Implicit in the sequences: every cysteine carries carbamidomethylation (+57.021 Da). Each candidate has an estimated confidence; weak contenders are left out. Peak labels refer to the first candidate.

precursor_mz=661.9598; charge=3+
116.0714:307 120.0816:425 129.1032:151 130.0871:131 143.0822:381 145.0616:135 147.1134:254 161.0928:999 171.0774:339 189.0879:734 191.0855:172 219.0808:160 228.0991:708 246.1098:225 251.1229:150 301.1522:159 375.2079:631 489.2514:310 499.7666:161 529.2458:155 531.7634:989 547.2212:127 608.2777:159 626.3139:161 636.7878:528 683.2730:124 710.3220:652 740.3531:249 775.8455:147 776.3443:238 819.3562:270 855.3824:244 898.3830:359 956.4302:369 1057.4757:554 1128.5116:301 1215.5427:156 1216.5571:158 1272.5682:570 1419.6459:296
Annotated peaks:
147.1134 → y(1)
375.2079 → y(3)
489.2514 → y(4)
626.3139 → y(5)
740.3531 → y(6)
855.3824 → y(7)
956.4302 → y(8)
1057.4757 → y(9)
529.2458 → y(9)++
1128.5116 → y(10)
1215.5427 → y(11)
608.2777 → y(11)++
1272.5682 → y(12)
636.7878 → y(12)++
1419.6459 → y(13)
710.3220 → y(13)++
775.8455 → y(14)++
819.3562 → y(15)++
189.0879 → b(2)
246.1098 → b(3)
129.1032 → y(1)-H2O
130.0871 → y(1)-NH3
171.0774 → b(2)-H2O
228.0991 → b(3)-H2O
547.2212 → b(6)-H2O
161.0928 → a(2)
145.0616 → int. SG
191.0855 → int. SM-CO
219.0808 → int. SM
120.0816 → imm(F)
776.3443 → y(14)++ 13C
Candidates:
* TSGTSMFGSATTDNHNPMK (prob. 99%)
Chemical formula: C80H126N24O31S2; Monoisotopic mass: 1982.8462 Da; Error: +5.7 ppm; Matched intensity: 79%; Cleavages seen: 16 of 18; Source protein: mRNA export factor RAE1 (RAE1, P78406); Location: 12-30; Protein's organism: Homo sapiens; Observed mass: 1982.858 Da

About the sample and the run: The origin of the sample is Homo sapiens. Fragmentation: HCD.